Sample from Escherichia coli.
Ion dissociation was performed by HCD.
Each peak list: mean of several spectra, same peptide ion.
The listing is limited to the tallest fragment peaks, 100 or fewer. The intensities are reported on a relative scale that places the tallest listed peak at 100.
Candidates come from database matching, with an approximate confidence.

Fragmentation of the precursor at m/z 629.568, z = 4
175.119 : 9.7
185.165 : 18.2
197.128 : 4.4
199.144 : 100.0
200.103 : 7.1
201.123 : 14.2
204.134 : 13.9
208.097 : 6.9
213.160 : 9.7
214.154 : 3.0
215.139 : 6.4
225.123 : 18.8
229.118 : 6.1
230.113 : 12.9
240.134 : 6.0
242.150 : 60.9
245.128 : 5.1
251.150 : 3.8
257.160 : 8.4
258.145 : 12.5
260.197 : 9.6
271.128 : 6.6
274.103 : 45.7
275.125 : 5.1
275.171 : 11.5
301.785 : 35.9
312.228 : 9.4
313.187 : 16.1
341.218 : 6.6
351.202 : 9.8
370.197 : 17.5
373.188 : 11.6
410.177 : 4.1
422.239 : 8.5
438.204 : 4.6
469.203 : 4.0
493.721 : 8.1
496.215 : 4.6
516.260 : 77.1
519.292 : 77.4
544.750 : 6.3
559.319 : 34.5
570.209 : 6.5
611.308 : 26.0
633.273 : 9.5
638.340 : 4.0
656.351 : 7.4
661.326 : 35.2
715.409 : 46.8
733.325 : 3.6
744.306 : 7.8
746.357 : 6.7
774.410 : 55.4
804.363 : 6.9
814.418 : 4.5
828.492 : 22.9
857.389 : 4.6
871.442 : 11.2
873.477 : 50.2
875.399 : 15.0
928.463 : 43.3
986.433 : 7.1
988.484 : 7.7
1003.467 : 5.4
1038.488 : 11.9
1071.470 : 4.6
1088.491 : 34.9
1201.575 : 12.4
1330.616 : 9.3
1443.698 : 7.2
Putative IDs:
#1 VVLQAATDHHLEIC[Carbamidomethyl]GGGTHPFQK - almost certain
Modified residues: carbamidomethylation on C14 | Monoisotopic mass: 2514.2438 Da | Protein: Putative glutamate--cysteine ligase 2 (ybdK, P77213) | Position in protein: 82-104 | Taxon: Escherichia coli | Residues the ladder does not order: A5-H10, G17-T18, Q22-K23
Explained peaks: 199.14 is b2; 257.16 is y2-H2O; 258.15 is y2-NH3; 275.17 is y2; 312.23 is b3; 313.19 is int LQA; 341.22 is int VLQ; 370.20 is y6-H2O²⁺; 373.19 is int PFQ; 422.24 is y3; 519.29 is y4; 544.75 is y10²⁺; 656.35 is y5; 814.42 is y7; 871.44 is y8; 928.46 is y9; 1038.49 is y19²⁺; 1071.47 is y10-NH3; 1088.49 is y10; 1201.58 is y11; 1330.62 is y12; 1443.70 is y13